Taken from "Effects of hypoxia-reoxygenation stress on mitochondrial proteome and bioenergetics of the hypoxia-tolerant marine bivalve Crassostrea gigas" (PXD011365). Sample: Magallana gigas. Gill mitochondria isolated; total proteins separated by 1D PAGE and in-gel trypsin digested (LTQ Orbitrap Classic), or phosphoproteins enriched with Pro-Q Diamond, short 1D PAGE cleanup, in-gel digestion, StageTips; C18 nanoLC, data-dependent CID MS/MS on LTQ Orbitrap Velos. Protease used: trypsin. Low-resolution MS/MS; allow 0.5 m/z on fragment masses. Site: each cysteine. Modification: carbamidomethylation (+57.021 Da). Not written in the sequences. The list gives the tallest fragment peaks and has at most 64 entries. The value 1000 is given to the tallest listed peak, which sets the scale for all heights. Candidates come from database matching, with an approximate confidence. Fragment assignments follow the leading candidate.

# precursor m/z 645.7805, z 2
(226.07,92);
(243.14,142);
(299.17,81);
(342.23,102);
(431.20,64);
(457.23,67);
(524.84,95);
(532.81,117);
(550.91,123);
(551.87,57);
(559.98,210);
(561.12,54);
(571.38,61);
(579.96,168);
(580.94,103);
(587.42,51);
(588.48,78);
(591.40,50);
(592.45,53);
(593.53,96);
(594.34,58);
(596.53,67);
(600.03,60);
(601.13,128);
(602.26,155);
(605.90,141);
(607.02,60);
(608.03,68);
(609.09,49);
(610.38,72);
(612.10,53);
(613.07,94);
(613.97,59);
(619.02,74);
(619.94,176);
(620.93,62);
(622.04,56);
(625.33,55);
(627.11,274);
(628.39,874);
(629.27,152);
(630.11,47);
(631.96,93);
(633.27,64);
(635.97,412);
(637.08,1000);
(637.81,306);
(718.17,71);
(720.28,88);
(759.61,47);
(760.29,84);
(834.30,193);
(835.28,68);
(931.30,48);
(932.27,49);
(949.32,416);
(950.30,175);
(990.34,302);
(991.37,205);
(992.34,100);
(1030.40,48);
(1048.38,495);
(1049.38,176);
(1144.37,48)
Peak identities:
431.20 y3+
720.28 y5+
834.30 y6+
949.32 y7+
1048.38 y8+
524.84 y8++
243.14 b2+
342.23 b3+
457.23 b4+
1144.37 b9+
931.30 y7-H2O+
932.27 y7-NH3+
1030.40 y8-H2O+
226.07 b2-NH3+
990.34 b8-NH3+
637.08 precursor-H2O++
835.28 y6+ M+1
950.30 y7+ M+1
991.37 b8-NH3+ M+1
1049.38 y8+ M+1
Possible sequences: {"NQVDNCEFHK": 0.99}
PTMs: only the fixed ones
Formula: C53H79N17O19S
Error: +0.4 ppm
Matched intensity: 42%
Bonds covered: 6 of 9
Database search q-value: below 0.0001
Neutral mass: 1289.546 Da